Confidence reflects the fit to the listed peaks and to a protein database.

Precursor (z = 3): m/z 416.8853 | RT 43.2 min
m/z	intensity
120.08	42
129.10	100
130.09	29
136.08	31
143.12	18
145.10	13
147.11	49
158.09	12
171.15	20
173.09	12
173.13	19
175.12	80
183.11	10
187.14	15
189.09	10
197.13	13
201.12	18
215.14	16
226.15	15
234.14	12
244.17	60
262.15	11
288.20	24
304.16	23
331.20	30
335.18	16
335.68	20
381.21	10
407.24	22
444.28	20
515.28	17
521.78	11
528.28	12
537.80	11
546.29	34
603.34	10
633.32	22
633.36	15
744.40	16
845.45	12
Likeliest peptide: KASLDTSELER (99%)
Mods: none | Theoretical neutral mass: 1247.6357 Da | Bonds covered: 5 of 10 | Protein match: Triple functional domain protein (TRIO, O75962) | Residues: 2120-2130 | Organism: Homo sapiens | Order taken from the database: K1-D5, E8-L9
Fragment ions: 158.09 [y1-NH3+]; 175.12 [y1+]; 183.11 [b2-NH3+]; 304.16 [y2+]; 515.28 [b5+]; 528.28 [y4-H2O+]; 546.29 [y4+]; 633.32 [y5+]

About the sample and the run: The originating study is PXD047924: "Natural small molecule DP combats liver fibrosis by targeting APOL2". The material is from Homo sapiens. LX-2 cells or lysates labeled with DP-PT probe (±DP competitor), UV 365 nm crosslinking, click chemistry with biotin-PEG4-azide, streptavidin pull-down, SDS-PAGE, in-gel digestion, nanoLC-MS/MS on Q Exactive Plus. Recorded for this sample: strain: LX-2; material: hepatic stellate cell lysate (in vitro labeling); comparison: 10 µM DP-PT probe versus 10 µM DP-PT probe plus 50 µM DP. Cleavage enzyme: trypsin. Fragmentation technique: HCD.